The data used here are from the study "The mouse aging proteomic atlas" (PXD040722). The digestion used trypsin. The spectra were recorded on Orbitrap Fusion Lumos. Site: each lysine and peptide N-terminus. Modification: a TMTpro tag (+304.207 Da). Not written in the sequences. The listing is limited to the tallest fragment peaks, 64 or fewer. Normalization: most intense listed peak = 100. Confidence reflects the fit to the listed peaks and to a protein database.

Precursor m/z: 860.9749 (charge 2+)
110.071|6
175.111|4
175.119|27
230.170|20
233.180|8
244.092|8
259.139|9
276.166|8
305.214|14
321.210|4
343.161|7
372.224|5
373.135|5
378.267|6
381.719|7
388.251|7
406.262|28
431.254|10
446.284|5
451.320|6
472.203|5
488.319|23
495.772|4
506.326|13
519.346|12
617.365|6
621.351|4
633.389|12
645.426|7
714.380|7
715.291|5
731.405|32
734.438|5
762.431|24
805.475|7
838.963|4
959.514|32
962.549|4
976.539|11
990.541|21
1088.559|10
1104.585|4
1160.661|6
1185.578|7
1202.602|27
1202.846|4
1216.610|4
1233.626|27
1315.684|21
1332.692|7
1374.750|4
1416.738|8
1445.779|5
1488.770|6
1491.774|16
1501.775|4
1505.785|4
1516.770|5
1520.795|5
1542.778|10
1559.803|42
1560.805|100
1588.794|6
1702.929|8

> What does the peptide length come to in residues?
Residue count: 12.

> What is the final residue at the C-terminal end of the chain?
That is arginine (R).

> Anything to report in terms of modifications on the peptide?
Modified: yes (deamidation on Q8).

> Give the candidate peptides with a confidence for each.
TINEVENQ(+0.98)VLTR
Match confidence: very high

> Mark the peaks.
y1: 175.119
int(NE): 244.092
y2-17: 259.139
y2: 276.166
tag ion: 305.214
int(NEV): 343.161
y3-17: 372.224
int(ENQ(+0.98)): 373.135
a1: 378.267
b1: 406.262
int(NEVE): 472.203
y4: 488.319
b2: 519.346
y5: 617.365
b3: 633.389
y6-17: 714.380
y6: 731.405
a4: 734.438
b4: 762.431
y8: 959.514
a6: 962.549
b6: 990.541
y9: 1088.559
b7: 1104.585
y10-17: 1185.578
y10: 1202.602
b8-17: 1216.610
b8: 1233.626
y11: 1315.684
b9: 1332.692
b10: 1445.779

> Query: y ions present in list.
y1, y2, y4, y5, y6, y8, y9, y10 and y11.

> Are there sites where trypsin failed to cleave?
No, none.

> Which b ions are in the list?
b1, b2, b3, b4, b6, b7, b8, b9 and b10.

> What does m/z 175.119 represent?
The peak at m/z 175.119 belongs to y1, i.e. the last residue (R), charge 1+.